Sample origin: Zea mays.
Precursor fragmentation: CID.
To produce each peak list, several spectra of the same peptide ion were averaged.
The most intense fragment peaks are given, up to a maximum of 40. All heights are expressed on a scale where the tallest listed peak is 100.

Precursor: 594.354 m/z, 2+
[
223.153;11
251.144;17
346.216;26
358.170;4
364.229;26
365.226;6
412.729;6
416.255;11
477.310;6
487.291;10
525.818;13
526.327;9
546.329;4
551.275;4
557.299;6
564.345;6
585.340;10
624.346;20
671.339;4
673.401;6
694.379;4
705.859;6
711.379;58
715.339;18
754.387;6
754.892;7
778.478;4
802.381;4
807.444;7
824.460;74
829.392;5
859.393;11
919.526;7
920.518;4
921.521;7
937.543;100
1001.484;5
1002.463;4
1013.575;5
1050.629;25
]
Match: HLILSHAAAVR 0.99
Modifications: none
Matched intensity: 79%
Order taken from the database: A8-V10
Peak labels: 416.255 -> y4, 487.291 -> y5, 624.346 -> y6, 711.379 -> y7, 824.460 -> y8, 937.543 -> y9, 1050.629 -> y10, 525.818 -> y10++, 251.144 -> b2, 364.229 -> b3, 477.310 -> b4, 564.345 -> b5, 1013.575 -> b10, 919.526 -> y9-H2O, 920.518 -> y9-NH3, 346.216 -> b3-H2O, 546.329 -> b5-H2O, 223.153 -> a2, 585.340 -> p-H2O++, 365.226 -> b3 13C, 526.327 -> y10++ 13C